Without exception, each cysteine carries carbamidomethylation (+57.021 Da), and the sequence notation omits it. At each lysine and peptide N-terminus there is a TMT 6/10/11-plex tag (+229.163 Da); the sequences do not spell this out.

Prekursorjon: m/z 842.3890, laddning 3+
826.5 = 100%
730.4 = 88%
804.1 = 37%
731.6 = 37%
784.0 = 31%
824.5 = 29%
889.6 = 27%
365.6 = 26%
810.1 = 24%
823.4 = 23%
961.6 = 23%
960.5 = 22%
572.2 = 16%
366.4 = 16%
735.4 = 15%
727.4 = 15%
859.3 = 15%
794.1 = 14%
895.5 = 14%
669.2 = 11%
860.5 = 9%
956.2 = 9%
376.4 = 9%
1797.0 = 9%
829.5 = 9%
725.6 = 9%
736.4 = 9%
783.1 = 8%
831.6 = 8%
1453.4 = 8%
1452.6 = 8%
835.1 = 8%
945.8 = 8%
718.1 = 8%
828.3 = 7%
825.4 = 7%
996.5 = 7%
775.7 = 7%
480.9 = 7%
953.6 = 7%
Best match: SSPAYCTS[Phospho]SSDITEPEQK (45%); else SSPAYCTSS[Phospho]SDITEPEQK (35%); else SSPAYCTSSS[Phospho]DITEPEQK (15%)
Localization is not certain.
Protein: Ras/Rap GTPase-activating protein SynGAP (Syngap1, F6SEU4); Position in protein: 816-833; Organism: Mus musculus; Precursor neutral mass: 2524.145 Da
Ion assignments, assuming the first:
  730.4 y4
  731.6 y4 isotope
  889.6 b14-H2O++
  365.6 y4++
  810.1 prec-H3PO4+++
  960.5 y6
  572.2 b4
  735.4 b5
  859.3 y5
  895.5 b6
  669.2 b10++
  860.5 y5 isotope
  376.4 y1
  736.4 b5 isotope
  783.1 b12++
  1453.4 b11 isotope
  1452.6 b11
  996.5 b7
  480.9 y6++

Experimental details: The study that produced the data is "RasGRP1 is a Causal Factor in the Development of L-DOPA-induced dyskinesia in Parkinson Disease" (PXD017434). The sample was prepared from Mus musculus. Sample conditions: material: striatum; treatment: L-DOPA; extract: phosphopeptide enrichment (Fe-NTA). The proteins were cleaved with trypsin. Acquired on Orbitrap Fusion with CID. Fragments were measured at unit resolution, so match them within 0.5 m/z.